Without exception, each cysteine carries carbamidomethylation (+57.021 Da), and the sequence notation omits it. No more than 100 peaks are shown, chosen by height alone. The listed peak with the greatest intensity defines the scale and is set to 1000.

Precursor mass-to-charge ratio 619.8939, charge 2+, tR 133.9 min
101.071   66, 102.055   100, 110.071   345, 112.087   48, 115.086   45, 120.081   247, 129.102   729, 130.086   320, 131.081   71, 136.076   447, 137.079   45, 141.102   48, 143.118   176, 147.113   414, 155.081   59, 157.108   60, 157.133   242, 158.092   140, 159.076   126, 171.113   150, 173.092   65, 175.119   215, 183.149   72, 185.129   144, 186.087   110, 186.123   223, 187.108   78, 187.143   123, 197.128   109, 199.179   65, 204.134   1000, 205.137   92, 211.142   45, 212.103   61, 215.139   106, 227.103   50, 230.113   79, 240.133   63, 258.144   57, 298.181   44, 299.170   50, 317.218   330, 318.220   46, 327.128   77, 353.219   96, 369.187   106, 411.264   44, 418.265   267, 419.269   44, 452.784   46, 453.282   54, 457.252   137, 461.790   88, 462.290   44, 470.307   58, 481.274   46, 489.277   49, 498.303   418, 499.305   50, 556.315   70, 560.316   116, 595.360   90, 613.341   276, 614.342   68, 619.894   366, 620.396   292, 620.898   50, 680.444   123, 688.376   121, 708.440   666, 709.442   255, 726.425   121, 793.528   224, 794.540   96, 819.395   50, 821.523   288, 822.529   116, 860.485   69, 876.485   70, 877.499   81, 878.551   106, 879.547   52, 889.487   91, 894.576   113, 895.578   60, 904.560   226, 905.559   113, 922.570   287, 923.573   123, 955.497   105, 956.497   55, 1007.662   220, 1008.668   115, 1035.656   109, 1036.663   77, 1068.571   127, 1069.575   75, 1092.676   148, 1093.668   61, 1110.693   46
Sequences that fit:
1. RVIEPLITLGK 99%
Modifications: none | Molecular formula: C57H103N15O15 | Protein's organism: Bordetella bronchiseptica
Ions assigned: y2 204.134 | y1-H2O 129.102 | b6 708.440 | b4 498.303 | y1 147.113 | prec²⁺ 619.894 | y3 317.218 | y1-NH3 130.086 | prec²⁺ M+1 620.396 | b7 821.523 | b8 922.570 | y4 418.265 | b6 M+1 709.442 | b8-H2O 904.560 | a7 793.528 | y2-H2O 186.123 | a9 1007.662 | b10 1092.676 | a6 680.444 | b8 M+1 923.573 | b7 M+1 822.529 | a9 M+1 1008.668 | b8-H2O M+1 905.559 | a8 894.576 | b9 1035.656 | imm. E 102.055 | y2 M+1 205.137 | b5 595.360 | b8²⁺ 461.790 | y2-NH3 187.108 | b9 M+1 1036.663 | a8 M+1 895.578 | a4 470.307 | prec²⁺ M+2 620.898 | b4 M+1 499.305 | imm. R-NH3 112.087 | b8-H2O²⁺ 452.784 | y3 M+1 318.220 | b4-NH3 481.274 | b8²⁺ M+1 462.290 | b5²⁺ 298.181 | b7²⁺ 411.264 | y4 M+1 419.269

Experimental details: Organism: Bordetella bronchiseptica. Recorded for this sample: material: cells; medium: Stainer-Scholte medium. Proteins were proteolysed with trypsin. Acquired on Q Exactive.